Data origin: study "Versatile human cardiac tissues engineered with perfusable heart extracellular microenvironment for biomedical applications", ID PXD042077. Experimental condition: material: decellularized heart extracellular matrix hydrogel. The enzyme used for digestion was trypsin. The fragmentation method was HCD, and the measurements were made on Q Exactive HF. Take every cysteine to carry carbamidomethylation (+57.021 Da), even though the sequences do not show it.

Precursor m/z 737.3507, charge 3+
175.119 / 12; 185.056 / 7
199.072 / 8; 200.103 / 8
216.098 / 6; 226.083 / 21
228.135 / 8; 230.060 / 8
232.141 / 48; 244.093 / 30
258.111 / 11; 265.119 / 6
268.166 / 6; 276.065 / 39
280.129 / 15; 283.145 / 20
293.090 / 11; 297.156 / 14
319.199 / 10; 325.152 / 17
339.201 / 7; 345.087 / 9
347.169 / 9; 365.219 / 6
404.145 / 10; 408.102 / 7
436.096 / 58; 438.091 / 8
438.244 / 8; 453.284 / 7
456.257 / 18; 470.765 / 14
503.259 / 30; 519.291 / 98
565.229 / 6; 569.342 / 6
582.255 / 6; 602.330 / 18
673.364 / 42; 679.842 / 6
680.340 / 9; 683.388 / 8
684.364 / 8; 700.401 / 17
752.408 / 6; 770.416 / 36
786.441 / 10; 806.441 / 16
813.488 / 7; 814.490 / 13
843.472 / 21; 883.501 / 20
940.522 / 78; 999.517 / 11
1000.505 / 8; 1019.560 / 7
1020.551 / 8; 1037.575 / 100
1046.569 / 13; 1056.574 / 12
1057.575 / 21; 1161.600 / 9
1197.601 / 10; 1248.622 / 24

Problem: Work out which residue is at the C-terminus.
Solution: Lysine [K].

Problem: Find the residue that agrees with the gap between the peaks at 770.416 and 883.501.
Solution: Spacing 113.085 -> leucine or isoleucine (L/I), residue mass 113.084.

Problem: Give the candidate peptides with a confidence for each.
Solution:
- ENVQEYAQSDYLSNIHTAK, probability 0.99

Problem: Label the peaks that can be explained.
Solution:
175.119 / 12 [none]; 185.056 / 7 [none]
199.072 / 8 [none]; 200.103 / 8 [none]
216.098 / 6 [a2]; 226.083 / 21 [b2-H2O]
228.135 / 8 [none]; 230.060 / 8 [none]
232.141 / 48 [none]; 244.093 / 30 [b2]
258.111 / 11 [none]; 265.119 / 6 [none]
268.166 / 6 [none]; 276.065 / 39 [none]
280.129 / 15 [none]; 283.145 / 20 [none]
293.090 / 11 [none]; 297.156 / 14 [none]
319.199 / 10 [y3]; 325.152 / 17 [b3-H2O]
339.201 / 7 [none]; 345.087 / 9 [none]
347.169 / 9 [none]; 365.219 / 6 [none]
404.145 / 10 [none]; 408.102 / 7 [none]
436.096 / 58 [none]; 438.091 / 8 [none]
438.244 / 8 [y4-H2O]; 453.284 / 7 [none]
456.257 / 18 [y4]; 470.765 / 14 [none]
503.259 / 30 [none]; 519.291 / 98 [none]
565.229 / 6 [none]; 569.342 / 6 [y5]
582.255 / 6 [b5-H2O]; 602.330 / 18 [none]
673.364 / 42 [none]; 679.842 / 6 [y12-H2O++]
680.340 / 9 [y12-H2O++ isotope]; 683.388 / 8 [y6]
684.364 / 8 [none]; 700.401 / 17 [none]
752.408 / 6 [y7-H2O]; 770.416 / 36 [y7]
786.441 / 10 [none]; 806.441 / 16 [none]
813.488 / 7 [none]; 814.490 / 13 [none]
843.472 / 21 [none]; 883.501 / 20 [y8]
940.522 / 78 [none]; 999.517 / 11 [none]
1000.505 / 8 [none]; 1019.560 / 7 [none]
1020.551 / 8 [none]; 1037.575 / 100 [none]
1046.569 / 13 [y9]; 1056.574 / 12 [none]
1057.575 / 21 [none]; 1161.600 / 9 [y10]
1197.601 / 10 [none]; 1248.622 / 24 [y11]
Likely co-fragmented peptide: CDCPPGLAVGVDGR [z=2] - y1 = 175.119, y2 = 232.141, b2 = 276.065, y3 = 347.169, b3 = 436.096, y5 = 503.259, y6 = 602.330, y7 = 673.364, y9 = 843.472, y10 = 940.522, y11 = 1037.575, y12 = 1197.601